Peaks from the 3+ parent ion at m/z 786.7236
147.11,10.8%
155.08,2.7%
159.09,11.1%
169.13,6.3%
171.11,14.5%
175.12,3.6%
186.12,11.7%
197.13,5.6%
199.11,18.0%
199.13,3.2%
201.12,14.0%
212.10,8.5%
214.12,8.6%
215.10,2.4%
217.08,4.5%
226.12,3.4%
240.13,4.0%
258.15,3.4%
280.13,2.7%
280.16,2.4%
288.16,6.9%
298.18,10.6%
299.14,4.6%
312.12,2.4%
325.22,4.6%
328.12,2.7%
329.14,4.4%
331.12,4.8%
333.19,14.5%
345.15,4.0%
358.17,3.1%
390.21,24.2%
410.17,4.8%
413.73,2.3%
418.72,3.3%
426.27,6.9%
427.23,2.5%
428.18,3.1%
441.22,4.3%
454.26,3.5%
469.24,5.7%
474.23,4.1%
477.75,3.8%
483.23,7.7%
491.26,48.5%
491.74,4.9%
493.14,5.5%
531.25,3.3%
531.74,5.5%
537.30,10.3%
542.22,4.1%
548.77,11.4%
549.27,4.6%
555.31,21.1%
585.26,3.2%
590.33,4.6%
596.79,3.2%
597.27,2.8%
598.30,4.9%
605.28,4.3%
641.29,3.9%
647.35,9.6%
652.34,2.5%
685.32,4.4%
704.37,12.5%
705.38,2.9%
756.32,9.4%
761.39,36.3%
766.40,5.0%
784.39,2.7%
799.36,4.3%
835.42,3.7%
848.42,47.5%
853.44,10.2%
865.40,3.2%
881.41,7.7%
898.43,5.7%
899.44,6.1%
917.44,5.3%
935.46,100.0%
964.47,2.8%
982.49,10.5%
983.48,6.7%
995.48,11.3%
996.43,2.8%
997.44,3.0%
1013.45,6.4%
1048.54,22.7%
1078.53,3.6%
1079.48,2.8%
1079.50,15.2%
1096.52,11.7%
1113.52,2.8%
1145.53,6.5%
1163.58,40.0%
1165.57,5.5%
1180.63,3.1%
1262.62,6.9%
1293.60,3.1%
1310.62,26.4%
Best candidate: TPVKEPNSENVDISSGGGVTGWK (99%)
PTMs: none
Calculated monoisotopic mass: 2357.1499 Da
Error: -0.4 ppm
Matched intensity: 80%
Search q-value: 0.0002
Protein: Ras-related protein Rab-10 (RAB10, P61026)
Measured neutral mass: 2357.149 Da
Order taken from the database: T1-P2, P6-N7
Explained peaks: 147.11: y1; 159.09: imm. W; 169.13: internal PV-CO; 171.11: a2; 186.12: internal NV-CO; 197.13: internal PV; 199.11: b2; 201.12: internal IS; 212.10: internal PN; 214.12: internal NV; 215.10: internal VD; 217.08: internal SE; 240.13: internal KE-H2O; 258.15: internal KE; 280.16: b3-H2O; 298.18: b3; 299.14: internal PNS; 325.22: internal PVK; 329.14: internal NVD; 331.12: internal NSE; 333.19: y2; 345.15: internal TGW; 390.21: y3; 418.72: b8-NH3^2; 426.27: b4; 427.23: b8^2; 428.18: internal EPNS; 454.26: internal PVKE; 469.24: internal KEPN; 474.23: y4-NH3; 483.23: b9-NH3^2; 491.26: y4; 491.74: b9^2; 537.30: b5-H2O; 542.22: internal PNSEN; 548.77: b10^2; 555.31: b5; 590.33: y5; 598.30: b11^2; 641.29: internal PNSENV; 647.35: y6; 704.37: y7; 761.39: y8; 766.40: b7; 835.42: b8-H2O; 848.42: y9; 853.44: b8; 917.44: y10-H2O; 935.46: y10; 964.47: b9-H2O; 982.49: b9; 1048.54: y11; 1078.53: b10-H2O; 1079.50: b10-NH3; 1096.52: b10; 1163.58: y12; 1262.62: y13; 1293.60: b12-NH3; 1310.62: b12

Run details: The sample was obtained from Homo sapiens. Recorded for this sample: material: cells; extract: streptavidin pull-down of biotinylated proteins. Digestion protease: trypsin. Acquired on Q Exactive HF. These are deconvoluted peaks, so an ion of higher charge, the precursor included, can appear at its 1+ m/z.